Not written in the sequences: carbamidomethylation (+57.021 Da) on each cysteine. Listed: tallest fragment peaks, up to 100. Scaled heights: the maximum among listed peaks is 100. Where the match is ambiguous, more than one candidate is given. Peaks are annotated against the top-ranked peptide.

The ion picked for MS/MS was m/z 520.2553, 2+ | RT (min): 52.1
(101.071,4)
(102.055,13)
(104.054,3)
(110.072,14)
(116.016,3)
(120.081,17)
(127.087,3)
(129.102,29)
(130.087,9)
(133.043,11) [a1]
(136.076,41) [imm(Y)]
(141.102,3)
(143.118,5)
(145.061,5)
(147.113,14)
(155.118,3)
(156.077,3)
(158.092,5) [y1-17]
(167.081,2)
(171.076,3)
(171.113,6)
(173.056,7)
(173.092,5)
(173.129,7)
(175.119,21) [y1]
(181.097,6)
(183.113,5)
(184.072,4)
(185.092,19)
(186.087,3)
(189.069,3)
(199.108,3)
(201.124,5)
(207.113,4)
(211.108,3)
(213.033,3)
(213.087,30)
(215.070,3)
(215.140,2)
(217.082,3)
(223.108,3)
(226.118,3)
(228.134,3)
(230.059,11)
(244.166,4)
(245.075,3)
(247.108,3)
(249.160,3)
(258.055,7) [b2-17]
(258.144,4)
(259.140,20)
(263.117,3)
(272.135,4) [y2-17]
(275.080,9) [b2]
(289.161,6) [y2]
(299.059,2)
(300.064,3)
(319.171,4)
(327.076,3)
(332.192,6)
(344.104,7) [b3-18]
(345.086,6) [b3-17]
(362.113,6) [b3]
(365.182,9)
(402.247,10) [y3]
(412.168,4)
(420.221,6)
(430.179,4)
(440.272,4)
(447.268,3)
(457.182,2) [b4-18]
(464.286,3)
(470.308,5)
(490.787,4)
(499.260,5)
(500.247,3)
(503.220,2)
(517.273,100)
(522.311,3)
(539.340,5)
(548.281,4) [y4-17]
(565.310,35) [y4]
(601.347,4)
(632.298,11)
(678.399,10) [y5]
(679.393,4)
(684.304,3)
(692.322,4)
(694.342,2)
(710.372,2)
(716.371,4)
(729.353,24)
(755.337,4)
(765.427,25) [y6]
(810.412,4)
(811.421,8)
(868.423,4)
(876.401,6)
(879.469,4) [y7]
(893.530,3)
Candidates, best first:
* CNSIYLNR, almost certain, 99%
Chemical formula: C43H70N14O14S; Monoisotopic mass: 1038.4917 Da; Cleavages seen: 7 of 7; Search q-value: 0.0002; Observed mass: 1038.496 Da

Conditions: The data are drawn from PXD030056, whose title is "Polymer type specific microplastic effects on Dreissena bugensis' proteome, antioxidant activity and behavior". The biological material was derived from Dreissena rostriformis bugensis. Enzyme: trypsin. MS/MS acquired on Q Exactive HF-X.